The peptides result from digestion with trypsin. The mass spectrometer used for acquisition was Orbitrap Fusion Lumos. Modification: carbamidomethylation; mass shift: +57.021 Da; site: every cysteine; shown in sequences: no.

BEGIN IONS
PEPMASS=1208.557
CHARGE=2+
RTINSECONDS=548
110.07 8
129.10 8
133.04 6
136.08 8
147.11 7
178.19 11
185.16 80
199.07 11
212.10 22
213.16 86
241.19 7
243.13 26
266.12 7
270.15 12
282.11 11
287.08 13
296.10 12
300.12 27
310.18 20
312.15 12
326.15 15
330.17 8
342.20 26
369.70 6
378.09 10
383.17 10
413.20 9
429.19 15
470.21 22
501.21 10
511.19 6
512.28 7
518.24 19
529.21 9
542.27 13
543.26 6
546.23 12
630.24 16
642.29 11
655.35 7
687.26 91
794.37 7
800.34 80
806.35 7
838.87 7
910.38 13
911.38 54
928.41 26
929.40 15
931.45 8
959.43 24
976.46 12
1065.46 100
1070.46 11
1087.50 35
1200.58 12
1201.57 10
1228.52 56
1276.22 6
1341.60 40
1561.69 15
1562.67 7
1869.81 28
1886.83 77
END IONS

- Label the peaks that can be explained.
  imm. H	110.07
y1-H2O	129.10
imm. C(cam)	133.04
imm. Y	136.08
y1	147.11
a2	185.16
PN internal	212.10
b2	213.16
LE internal	243.13
HQ internal	266.12
y2	310.18
LES-H2O internal	312.15
PNN internal	326.15
LES internal	330.17
b3	342.20
GCC internal	378.09
PNNG internal	383.17
YHQ internal	429.19
y3	470.21
b5-H2O	512.28
LYHQ internal	542.27
y4	630.24
y5	687.26
y6	800.34
y7-NH3	911.38
y7	928.41
y8	1065.46
y9	1228.52
y10	1341.60
y12	1561.69
y15-NH3	1869.81
y15	1886.83

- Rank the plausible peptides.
  VLESTPNNGYLYHQIGCCYK
Match confidence: confident

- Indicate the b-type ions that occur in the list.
  b2 and b3.

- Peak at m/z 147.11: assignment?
  m/z 147.11 is assigned as y1, that is, the last residue (K), charge 1+.